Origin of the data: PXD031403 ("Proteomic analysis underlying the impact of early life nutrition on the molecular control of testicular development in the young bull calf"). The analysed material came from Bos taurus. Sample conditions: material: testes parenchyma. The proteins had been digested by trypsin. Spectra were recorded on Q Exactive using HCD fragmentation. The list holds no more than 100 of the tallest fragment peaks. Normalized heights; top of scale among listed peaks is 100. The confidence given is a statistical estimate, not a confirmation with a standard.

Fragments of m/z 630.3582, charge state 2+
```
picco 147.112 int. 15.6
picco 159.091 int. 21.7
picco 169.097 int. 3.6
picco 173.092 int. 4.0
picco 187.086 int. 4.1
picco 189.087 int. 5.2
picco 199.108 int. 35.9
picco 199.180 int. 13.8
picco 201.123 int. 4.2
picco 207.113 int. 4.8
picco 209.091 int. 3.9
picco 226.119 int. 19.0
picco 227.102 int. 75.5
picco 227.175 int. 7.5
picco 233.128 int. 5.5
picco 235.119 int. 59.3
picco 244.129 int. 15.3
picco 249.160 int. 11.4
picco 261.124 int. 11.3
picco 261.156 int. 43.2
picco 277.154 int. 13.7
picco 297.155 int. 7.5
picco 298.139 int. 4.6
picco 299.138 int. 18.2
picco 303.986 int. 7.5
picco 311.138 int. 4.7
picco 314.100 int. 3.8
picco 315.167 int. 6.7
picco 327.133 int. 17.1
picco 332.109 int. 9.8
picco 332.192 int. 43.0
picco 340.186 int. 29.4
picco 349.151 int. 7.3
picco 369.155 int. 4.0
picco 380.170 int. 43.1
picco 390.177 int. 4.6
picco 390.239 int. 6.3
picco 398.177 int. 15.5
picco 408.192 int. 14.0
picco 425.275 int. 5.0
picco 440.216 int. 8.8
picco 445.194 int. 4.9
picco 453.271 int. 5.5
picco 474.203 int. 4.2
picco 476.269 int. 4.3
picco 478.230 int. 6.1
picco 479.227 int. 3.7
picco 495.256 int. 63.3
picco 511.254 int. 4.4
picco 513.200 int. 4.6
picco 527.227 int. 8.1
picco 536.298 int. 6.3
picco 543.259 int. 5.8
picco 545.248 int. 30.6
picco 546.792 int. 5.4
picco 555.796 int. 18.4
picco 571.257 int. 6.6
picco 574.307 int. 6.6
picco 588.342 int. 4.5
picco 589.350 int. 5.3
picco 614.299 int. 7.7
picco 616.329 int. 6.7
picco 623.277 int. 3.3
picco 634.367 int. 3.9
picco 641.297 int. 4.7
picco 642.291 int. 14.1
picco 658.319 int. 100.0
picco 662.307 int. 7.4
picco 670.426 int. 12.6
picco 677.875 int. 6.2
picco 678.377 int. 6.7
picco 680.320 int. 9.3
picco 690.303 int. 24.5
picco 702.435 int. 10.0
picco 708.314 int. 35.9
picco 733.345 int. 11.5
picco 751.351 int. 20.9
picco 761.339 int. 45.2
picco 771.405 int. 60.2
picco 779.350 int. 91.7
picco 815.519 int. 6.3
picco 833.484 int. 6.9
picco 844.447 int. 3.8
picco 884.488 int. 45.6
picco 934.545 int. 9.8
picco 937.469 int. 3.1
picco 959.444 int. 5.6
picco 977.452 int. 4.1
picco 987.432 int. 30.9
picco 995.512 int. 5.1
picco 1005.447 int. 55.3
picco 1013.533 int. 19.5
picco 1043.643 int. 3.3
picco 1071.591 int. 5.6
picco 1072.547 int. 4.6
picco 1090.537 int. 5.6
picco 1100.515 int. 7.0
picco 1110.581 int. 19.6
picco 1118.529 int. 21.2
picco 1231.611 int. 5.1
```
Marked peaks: y(1) 147.112; y(4) 476.269; y(5) 589.350; y(6) 702.435; y(7) 815.519; y(9) 1043.643; b(3) 332.109; b(4) 445.194; b(3)-H2O 314.100; a(2) 189.087
Proposed sequence: DTDLLLLTEVK
Match probability: 0.90
Competing matches: none close
Elemental formula: C56H98N12O20
Mass error: -0.1 ppm
Matched intensity: 4%
Cleavages seen: 7 of 10
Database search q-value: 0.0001
Protein: Crystallin beta-gamma domain containing 3 (CRYBG3, G3MZ11)
Protein positions: 548-558
Organism: Bos taurus
Order not shown by the fragments: D1-T2, T8-V10
Probable co-eluting peptide: HPYFYAPELLYYANK/3 at m/z 630.31, with b(2) 235.119; y(2) 261.156; y(3) 332.192; y(4) 495.256; b(4) 545.248; y(5) 658.319; b(5) 708.314; y(6) 771.405; b(6) 779.350; y(7) 884.488; b(8) 1005.447; y(8) 1013.533; y(9) 1110.581; b(9) 1118.529; b(10) 1231.611